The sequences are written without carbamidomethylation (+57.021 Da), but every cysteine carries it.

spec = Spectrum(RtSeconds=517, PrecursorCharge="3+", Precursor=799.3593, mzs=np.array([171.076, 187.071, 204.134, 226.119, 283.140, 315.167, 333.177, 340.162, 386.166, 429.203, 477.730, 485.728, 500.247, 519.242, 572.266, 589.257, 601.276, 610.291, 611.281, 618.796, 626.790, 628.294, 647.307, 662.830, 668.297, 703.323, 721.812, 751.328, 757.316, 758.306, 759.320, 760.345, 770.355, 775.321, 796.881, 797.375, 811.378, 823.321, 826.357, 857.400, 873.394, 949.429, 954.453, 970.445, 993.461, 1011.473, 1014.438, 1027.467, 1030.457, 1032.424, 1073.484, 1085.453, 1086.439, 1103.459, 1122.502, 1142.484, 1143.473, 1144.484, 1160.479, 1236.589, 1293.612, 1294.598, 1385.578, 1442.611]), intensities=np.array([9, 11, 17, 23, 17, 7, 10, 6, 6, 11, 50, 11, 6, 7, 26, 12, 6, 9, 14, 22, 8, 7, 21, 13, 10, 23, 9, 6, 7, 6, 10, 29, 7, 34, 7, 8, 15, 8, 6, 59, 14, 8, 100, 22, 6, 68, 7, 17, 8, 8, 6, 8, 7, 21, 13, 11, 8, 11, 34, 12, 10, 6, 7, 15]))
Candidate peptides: not identified
Observed mass: 2395.056 Da

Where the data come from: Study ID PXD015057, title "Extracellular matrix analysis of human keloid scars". Species sampled: Homo sapiens. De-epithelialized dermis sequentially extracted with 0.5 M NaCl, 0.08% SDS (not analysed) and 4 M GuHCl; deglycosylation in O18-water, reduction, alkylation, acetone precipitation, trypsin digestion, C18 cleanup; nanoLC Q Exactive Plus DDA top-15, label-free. The sample: material: dermis (de-epithelialized skin); extract: 0.5 M sodium chloride (loosely bound ECM fraction). The peptides come from proteins digested with trypsin.